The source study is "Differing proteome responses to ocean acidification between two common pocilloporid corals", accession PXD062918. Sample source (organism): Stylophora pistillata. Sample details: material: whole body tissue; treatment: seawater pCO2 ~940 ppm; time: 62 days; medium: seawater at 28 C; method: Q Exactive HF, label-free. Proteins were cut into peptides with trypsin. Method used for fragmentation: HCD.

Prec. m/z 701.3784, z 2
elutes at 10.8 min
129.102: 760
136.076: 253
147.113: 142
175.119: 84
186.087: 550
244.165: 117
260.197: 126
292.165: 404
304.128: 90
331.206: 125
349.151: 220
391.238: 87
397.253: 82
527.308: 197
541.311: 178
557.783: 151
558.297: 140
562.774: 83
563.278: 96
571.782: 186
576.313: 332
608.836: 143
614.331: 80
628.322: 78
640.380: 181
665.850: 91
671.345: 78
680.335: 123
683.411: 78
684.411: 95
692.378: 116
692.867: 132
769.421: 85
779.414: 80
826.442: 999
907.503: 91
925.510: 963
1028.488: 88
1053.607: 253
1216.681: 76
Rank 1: ANYKVGEVGSHLK
How sure: 0.99
Competing matches: -
Elemental formula: C62H100N18O19
Calculated monoisotopic mass: 1400.7412 Da
Protein match: Histone H2A (2, A0A2B4S3T9)
Protein positions: 160-172
Protein's organism: Stylophora pistillata
Observed mass: 1400.742 Da
Order taken from the database: G9-S10
Assignments:
129.102  y1-H2O
136.076  immonium Y
147.113  y1
186.087  b2
260.197  y2
292.165  internal-YK
349.151  b3
397.253  y3
527.308  y10^2+
541.311  y5
558.297  b5-H2O
562.774  b11-H2O^2+
563.278  b11-NH3^2+
571.782  b11^2+
576.313  b5
608.836  y11^2+
628.322  b12^2+
640.380  y6
665.850  y12^2+
692.378  precursor-H2O^2+
692.867  precursor-NH3^2+
769.421  y7
826.442  y8
907.503  y9-H2O
925.510  y9
1053.607  y10
1216.681  y11